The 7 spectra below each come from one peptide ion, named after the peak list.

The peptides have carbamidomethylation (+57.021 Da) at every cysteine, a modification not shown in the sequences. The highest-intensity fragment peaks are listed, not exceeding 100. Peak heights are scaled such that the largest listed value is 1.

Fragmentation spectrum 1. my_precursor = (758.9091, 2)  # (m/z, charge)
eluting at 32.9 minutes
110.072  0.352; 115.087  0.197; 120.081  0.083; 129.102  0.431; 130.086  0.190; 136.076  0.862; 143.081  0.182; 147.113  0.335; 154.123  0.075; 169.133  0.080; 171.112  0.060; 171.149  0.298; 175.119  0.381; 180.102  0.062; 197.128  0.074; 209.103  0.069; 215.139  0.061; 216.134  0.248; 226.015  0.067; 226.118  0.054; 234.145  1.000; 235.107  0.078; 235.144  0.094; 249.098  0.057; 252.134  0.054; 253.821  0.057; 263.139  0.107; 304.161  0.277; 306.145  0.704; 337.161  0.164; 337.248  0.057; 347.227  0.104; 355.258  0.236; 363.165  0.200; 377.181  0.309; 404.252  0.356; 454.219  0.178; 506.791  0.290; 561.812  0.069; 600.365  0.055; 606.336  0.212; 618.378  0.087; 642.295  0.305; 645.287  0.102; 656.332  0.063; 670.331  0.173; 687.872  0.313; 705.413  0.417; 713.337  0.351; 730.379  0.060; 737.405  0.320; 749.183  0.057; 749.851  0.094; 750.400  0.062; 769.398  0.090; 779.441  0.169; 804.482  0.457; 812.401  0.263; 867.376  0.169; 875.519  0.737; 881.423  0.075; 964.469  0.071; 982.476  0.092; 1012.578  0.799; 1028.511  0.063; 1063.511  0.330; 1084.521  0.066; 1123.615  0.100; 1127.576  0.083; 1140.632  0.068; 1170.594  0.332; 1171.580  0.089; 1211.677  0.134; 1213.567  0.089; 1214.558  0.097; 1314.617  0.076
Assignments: y1 +K = 147.113, y2 +S = 234.145, y3 +I = 347.227, y4 +G = 404.252, y6 +TL = 618.378, y7 +S = 705.413, y8 +V = 804.482, y9 +A = 875.519, y10 +H = 1012.578, y10^2+ = 506.791, y11 +Q = 1140.632, y12 +A = 1211.677, y12^2+ = 606.336, y13^2+ +Y = 687.872, b1 +(carb)-V = 143.081, b2 +Y = 306.145, b3 +A = 377.181, b5 +QH = 642.295, b6 +A = 713.337, b7 +V = 812.401, b11 = 1170.594, y1-H2O = 129.102, y1-NH3 = 130.086, y2-H2O = 216.134, y6-H2O = 600.365, y11-NH3 = 1123.615, y11-H2O^2+ = 561.812, b8-H2O = 881.423, b9-H2O = 982.476, a1 = 115.087, p-NH3^2+ = 750.400, int. AV = 171.112, int. TL-H2O = 197.128, int. HA = 209.103, int. TL = 215.139, int. YA = 235.107, int. AQH = 337.161, int. YAQ = 363.165, imm. H = 110.072, imm. Y = 136.076
Candidate: (carb)-VYAQHAVSTLGISK, 0.90
Calculated monoisotopic mass: 1515.8045 Da; Cleavages seen: 12 of 13

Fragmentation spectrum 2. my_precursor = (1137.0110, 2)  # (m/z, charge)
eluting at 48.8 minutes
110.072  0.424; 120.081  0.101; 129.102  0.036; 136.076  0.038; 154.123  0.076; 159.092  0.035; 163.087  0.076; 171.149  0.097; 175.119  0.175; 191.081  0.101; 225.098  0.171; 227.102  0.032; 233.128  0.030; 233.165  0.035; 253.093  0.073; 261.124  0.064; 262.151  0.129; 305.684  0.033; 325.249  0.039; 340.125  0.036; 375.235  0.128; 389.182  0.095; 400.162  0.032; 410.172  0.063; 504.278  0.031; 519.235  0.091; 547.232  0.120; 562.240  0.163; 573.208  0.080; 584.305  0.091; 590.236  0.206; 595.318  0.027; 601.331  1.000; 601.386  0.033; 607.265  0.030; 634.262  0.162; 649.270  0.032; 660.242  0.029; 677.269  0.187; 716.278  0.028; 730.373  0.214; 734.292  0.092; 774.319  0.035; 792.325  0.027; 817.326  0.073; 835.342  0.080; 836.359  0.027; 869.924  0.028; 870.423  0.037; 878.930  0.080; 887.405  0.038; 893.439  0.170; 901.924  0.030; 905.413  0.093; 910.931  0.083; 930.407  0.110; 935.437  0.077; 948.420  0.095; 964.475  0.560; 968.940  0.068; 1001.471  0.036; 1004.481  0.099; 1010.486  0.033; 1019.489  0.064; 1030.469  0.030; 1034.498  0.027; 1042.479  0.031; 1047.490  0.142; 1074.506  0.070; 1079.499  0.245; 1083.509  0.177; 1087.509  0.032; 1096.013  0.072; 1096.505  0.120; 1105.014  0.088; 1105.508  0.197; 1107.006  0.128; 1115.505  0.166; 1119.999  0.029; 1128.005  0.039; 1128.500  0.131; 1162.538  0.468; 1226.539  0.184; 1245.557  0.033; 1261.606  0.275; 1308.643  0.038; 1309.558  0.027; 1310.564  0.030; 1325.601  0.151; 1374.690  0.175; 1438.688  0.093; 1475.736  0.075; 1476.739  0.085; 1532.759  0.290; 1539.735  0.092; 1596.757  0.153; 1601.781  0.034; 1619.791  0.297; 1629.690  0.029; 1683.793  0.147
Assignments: y1 +R = 175.119, y2 +S = 262.151, y3 +I = 375.235, y4 +E = 504.278, y5 +P = 601.331, y6 +E = 730.373, y7 +Y = 893.439, y8 +A = 964.475, y9 +D = 1079.499, y10 +M(ox) = 1226.539, y11 +V = 1325.601, y12 +L = 1438.688, y13 +T = 1539.735, y14 +G = 1596.757, y15 +S = 1683.793, y16^2+ +H = 910.931, b1 +(carb)-F = 191.081, b4 +FDH = 590.236, b5 +S = 677.269, b6 +G = 734.292, b7 +T = 835.342, b8 +L = 948.420, b9 +V = 1047.490, b11 +M(ox)D = 1309.558, y5-NH3 = 584.305, y10-CH4SO = 1162.538, y11-CH4SO = 1261.606, y12-CH4SO = 1374.690, y13-CH4SO = 1475.736, y14-CH4SO = 1532.759, y15-CH4SO = 1619.791, y16-CH4SO^2+ = 878.930, y16-H2O^2+ = 901.924, b6-H2O = 716.278, b7-H2O = 817.326, b8-H2O = 930.407, b11-CH4SO = 1245.557, a1 = 163.087, a4 = 562.240, a5 = 649.270, a9 = 1019.489, p-CH4SO^2+ = 1105.014, p-H2O^2+ = 1128.005, p-NH3^2+ = 1128.500, int. HS = 225.098, int. EP = 227.102, int. DH = 253.093, int. DHS = 340.125, int. FDH = 400.162, imm. H = 110.072, imm. F = 120.081, imm. Y = 136.076, p-CH4SO^2+ iso1 = 1105.508, b11 iso1 = 1310.564, y13-CH4SO iso1 = 1476.739
Candidate: (carb)-FFDHSGTLVM(ox)DAYEPEISR, 0.90
Calculated monoisotopic mass: 2272.0106 Da; Cleavages seen: 17 of 18

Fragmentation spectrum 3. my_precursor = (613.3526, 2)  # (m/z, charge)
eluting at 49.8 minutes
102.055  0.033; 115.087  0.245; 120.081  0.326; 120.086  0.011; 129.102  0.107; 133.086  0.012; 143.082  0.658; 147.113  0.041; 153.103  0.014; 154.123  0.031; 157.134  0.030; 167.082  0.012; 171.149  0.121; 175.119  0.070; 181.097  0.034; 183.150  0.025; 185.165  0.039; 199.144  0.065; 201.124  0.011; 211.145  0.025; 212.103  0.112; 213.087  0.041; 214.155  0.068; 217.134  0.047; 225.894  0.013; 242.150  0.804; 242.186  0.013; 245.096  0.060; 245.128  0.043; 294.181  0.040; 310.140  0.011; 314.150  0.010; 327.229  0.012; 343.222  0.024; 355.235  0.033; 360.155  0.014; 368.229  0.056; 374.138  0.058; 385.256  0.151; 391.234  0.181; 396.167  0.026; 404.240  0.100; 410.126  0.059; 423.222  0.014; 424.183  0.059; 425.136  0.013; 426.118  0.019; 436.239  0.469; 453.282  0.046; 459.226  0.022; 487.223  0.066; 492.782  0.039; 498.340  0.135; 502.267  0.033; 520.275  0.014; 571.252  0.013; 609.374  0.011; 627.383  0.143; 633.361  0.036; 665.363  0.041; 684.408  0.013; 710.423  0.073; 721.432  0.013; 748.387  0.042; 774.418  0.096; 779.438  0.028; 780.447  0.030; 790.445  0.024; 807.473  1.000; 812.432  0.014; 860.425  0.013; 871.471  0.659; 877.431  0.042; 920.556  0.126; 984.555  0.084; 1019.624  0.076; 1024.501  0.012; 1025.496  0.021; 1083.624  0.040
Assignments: y1 +R = 175.119, y3 +PI = 385.256, y4 +L = 498.340, y5 +E = 627.383, y6 +M(ox) = 774.418, y7 +P = 871.471, y7^2+ = 436.239, y8 +L = 984.555, y8^2+ = 492.782, y9 +V = 1083.624, b1 +(carb)-V = 143.082, b2 +V = 242.150, b3 +L = 355.235, y3-NH3 = 368.229, y5-H2O = 609.374, y6-CH4SO = 710.423, y7-CH4SO = 807.473, y7-CH4SO^2+ = 404.240, y8-CH4SO = 920.556, y9-CH4SO = 1019.624, a1 = 115.087, a2 = 214.155, int. LP-CO = 183.150, int. LP = 211.145, int. PM(ox) = 245.096, int. PM(ox)E = 374.138, int. LPM(ox)E = 487.223, imm. E = 102.055
Candidate: (carb)-VVLPM(ox)ELPIR, 0.85
Calculated monoisotopic mass: 1224.6900 Da; Cleavages seen: 8 of 9

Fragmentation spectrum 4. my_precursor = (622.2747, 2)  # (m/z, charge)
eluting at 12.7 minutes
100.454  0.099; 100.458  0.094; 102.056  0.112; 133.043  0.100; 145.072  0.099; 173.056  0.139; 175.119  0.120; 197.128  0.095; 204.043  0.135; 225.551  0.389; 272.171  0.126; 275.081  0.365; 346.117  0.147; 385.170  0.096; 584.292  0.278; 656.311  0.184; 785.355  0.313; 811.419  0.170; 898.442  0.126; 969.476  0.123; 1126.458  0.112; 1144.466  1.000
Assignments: y1 +R = 175.119, y6 = 656.311, y7 +E = 785.355, y8 +L = 898.442, y9 +A = 969.476, b1 +(carb)-C = 204.043, b2 +A = 275.081, b3 +A = 346.117, imm. E = 102.056, imm. C(cam) = 133.043
Candidate: (carb)-CAALEASGEHR, 0.90
Calculated monoisotopic mass: 1242.5411 Da; Cleavages seen: 6 of 10

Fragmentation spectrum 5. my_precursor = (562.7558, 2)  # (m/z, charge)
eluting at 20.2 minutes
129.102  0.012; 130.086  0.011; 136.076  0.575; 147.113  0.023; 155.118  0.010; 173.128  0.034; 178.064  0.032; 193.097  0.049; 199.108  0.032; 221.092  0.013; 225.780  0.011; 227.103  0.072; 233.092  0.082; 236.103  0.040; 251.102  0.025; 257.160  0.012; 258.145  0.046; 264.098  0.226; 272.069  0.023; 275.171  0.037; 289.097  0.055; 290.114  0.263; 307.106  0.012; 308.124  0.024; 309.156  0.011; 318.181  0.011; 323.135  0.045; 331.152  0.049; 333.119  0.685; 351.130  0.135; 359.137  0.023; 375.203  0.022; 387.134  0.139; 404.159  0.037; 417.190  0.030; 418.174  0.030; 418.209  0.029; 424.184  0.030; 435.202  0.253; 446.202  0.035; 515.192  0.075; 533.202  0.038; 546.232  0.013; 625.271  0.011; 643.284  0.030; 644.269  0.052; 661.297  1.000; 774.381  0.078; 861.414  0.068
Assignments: y1 +K = 147.113, y2 +Q = 275.171, y3 +C = 435.202, y5 +PE = 661.297, y5^2+ = 331.152, y6 +I = 774.381, y7 +S = 861.414, b2 +(carb)-GY = 264.098, b3 +S = 351.130, y1-H2O = 129.102, y1-NH3 = 130.086, y2-H2O = 257.160, y2-NH3 = 258.145, y3-H2O = 417.190, y3-NH3 = 418.174, y4-H2O = 546.232, y5-H2O = 643.284, y5-NH3 = 644.269, b3-H2O = 333.119, b4-H2O = 446.202, a2 = 236.103, a3 = 323.135, int. PE-CO = 199.108, int. PE = 227.103, int. YS-H2O = 233.092, int. YS = 251.102, int. CQ = 289.097, int. PEC = 387.134, int. PECQ = 515.192, imm. Y = 136.076
Candidate: (carb)-GYSIPECQK, 0.90
Calculated monoisotopic mass: 1123.4968 Da; Cleavages seen: 6 of 8

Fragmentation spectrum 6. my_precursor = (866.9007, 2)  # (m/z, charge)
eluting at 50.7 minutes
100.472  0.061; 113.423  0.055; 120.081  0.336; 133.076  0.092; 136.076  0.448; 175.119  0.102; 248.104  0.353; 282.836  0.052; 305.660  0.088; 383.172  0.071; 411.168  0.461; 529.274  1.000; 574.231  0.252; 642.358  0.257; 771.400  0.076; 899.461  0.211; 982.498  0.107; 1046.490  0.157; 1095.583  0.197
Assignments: y1 +R = 175.119, y4 +PQE = 529.274, y5 +L = 642.358, y6 +E = 771.400, y7 +Q = 899.461, y8 +M(ox) = 1046.490, b2 +(carb)-GF = 248.104, b3 +Y = 411.168, b4 +Y = 574.231, y8-CH4SO = 982.498, y9-CH4SO = 1095.583, a3 = 383.172, imm. F = 120.081, imm. Y = 136.076
Candidate: (carb)-GFYYLM(ox)QELPQER, 0.90
Calculated monoisotopic mass: 1731.7927 Da; Cleavages seen: 9 of 12

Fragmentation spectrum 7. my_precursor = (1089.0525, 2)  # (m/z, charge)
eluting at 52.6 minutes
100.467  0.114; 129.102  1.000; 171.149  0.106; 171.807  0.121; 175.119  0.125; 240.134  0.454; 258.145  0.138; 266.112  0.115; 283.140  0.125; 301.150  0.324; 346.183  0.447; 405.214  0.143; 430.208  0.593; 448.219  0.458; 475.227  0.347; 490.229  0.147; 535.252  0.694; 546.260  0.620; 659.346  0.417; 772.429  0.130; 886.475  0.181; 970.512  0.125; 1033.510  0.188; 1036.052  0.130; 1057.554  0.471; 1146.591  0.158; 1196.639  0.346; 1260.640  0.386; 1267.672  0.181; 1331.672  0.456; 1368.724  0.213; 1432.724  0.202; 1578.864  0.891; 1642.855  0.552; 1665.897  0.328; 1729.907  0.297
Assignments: y1 +R = 175.119, y3 +NG = 346.183, y4 +E = 475.227, y5 +A = 546.260, y6 +L = 659.346, y7 +L = 772.429, y8 +N = 886.475, y9 +M(ox) = 1033.510, y10 +L = 1146.591, y11 +N = 1260.640, y12 +A = 1331.672, y13 +T = 1432.724, y15 +PL = 1642.855, y16 +S = 1729.907, b2 +(carb)-EK = 301.150, b3 +F = 448.219, b4 +S = 535.252, y11-CH4SO = 1196.639, y12-CH4SO = 1267.672, y13-CH4SO = 1368.724, y15-CH4SO = 1578.864, y16-CH4SO = 1665.897, b2-H2O = 283.140, b3-H2O = 430.208
Candidate: (carb)-EKFSPLTANLM(ox)NLLAENGR, 0.85
Calculated monoisotopic mass: 2176.0947 Da; Cleavages seen: 15 of 18

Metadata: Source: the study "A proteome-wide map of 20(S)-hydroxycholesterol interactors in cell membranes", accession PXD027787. The analysed material came from Mus musculus. Biotinylated probe pulldowns from NIH3T3 cell lysates; on-bead reduction, alkylation and trypsin digestion; C18 stage-tip desalting; TMT6/TMT10 labelling or label-free; Orbitrap Eclipse with real-time search and Q Exactive HF. Conditions of this sample: strain: NIH3T3; material: cell lysate; extract: biotinylated 20(S)-hydroxycholesterol probe pulldown. Peptides were produced with trypsin as the protease. Fragment ions were generated by HCD.